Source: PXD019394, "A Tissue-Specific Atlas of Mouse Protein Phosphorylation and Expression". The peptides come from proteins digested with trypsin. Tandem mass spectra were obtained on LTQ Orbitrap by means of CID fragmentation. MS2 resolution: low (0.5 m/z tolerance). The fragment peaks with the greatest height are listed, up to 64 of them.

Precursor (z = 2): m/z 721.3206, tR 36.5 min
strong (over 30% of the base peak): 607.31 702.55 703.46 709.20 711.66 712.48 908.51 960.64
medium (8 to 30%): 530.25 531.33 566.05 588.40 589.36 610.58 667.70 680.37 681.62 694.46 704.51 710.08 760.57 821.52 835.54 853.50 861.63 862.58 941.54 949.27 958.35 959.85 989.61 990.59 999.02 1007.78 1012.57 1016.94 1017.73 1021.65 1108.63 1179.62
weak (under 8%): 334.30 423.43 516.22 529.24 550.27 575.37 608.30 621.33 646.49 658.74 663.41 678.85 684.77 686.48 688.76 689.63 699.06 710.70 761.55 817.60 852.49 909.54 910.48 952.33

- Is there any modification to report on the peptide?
  Yes. Modification list: oxidation on M1 and carbamidomethylation on C11.

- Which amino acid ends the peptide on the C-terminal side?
  It is lysine (K).

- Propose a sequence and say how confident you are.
  M[Oxidation]DASLSTLGNC[Carbamidomethyl]EK
Confidence: 99%

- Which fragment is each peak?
  b3 at 334.30 | b5-H2O at 516.22 | y4 at 550.27 | y5 at 607.31 | y5 13C at 608.30 | b6 at 621.33 | b8-H2O at 817.60 | y7 at 821.52 | b8 at 835.54 | y8 at 908.51 | y8 13C at 909.54 | b10-NH3 at 989.61 | y9 at 1021.65 | y10 at 1108.63 | y11 at 1179.62

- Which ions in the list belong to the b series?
  b3, b6 and b8.

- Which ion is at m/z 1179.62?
  It is y11 at m/z 1179.62: the last 11 residues (ASLSTLGNCEK), charge 1+.

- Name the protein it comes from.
  Dynein axonemal light chain 1 (Dnal1, Q05A62), residues 40 to 52.